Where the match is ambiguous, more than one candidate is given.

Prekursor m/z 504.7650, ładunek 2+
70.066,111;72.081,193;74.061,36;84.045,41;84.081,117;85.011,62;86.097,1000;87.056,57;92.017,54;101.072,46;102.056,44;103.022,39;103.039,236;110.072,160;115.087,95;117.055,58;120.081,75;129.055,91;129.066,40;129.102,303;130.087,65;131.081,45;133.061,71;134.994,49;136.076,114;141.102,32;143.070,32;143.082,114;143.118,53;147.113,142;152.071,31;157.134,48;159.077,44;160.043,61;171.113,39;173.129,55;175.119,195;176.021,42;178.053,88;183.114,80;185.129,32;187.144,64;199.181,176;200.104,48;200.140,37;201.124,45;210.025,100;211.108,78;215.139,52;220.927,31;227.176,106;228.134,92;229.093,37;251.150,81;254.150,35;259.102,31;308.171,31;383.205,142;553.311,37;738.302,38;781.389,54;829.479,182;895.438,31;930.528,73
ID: LNNNGIHIN
Estimated confidence: 65%
Other possibilities: none close
Precursor neutral mass: 1007.515 Da
Peaks accounted for:
70.066,111 = ?;72.081,193 = ?;74.061,36 = ?;84.045,41 = ?;84.081,117 = ?;85.011,62 = ?;86.097,1000 = L/I immonium;87.056,57 = N immonium;92.017,54 = ?;101.072,46 = ?;102.056,44 = ?;103.022,39 = ?;103.039,236 = ?;110.072,160 = H immonium;115.087,95 = ?;117.055,58 = ?;120.081,75 = ?;129.055,91 = ?;129.066,40 = ?;129.102,303 = ?;130.087,65 = ?;131.081,45 = ?;133.061,71 = y1;134.994,49 = ?;136.076,114 = ?;141.102,32 = ?;143.070,32 = ?;143.082,114 = ?;143.118,53 = ?;147.113,142 = ?;152.071,31 = ?;157.134,48 = ?;159.077,44 = ?;160.043,61 = ?;171.113,39 = ?;173.129,55 = ?;175.119,195 = ?;176.021,42 = ?;178.053,88 = ?;183.114,80 = ?;185.129,32 = ?;187.144,64 = ?;199.181,176 = ?;200.104,48 = ?;200.140,37 = a2;201.124,45 = ?;210.025,100 = ?;211.108,78 = b2-NH3;215.139,52 = ?;220.927,31 = ?;227.176,106 = ?;228.134,92 = b2;229.093,37 = ?;251.150,81 = ?;254.150,35 = ?;259.102,31 = ?;308.171,31 = GIH internal;383.205,142 = y3;553.311,37 = y5;738.302,38 = ?;781.389,54 = y7;829.479,182 = ?;895.438,31 = y8;930.528,73 = ?

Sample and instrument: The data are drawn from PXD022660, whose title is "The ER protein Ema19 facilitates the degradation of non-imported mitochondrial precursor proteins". The study's record names Chlamydomonas reinhardtii and Saccharomyces cerevisiae. Yeast grown in full glucose medium, glass-bead lysis, GFP-Trap pull-down, on-bead trypsin digest, C18 stage tips; 30 cm C18 column, 90 min gradient, Q Exactive HF, data-dependent top15 HCD. Conditions of this sample: material: cell lysate; medium: full medium with 2% glucose; extract: GFP-Trap co-immunoprecipitation, on-bead tryptic digest. Enzyme: trypsin. Instrument used: Q Exactive HF. The peak lists were processed by MaxQuant, which moves fragments of known charge to their 1+ m/z.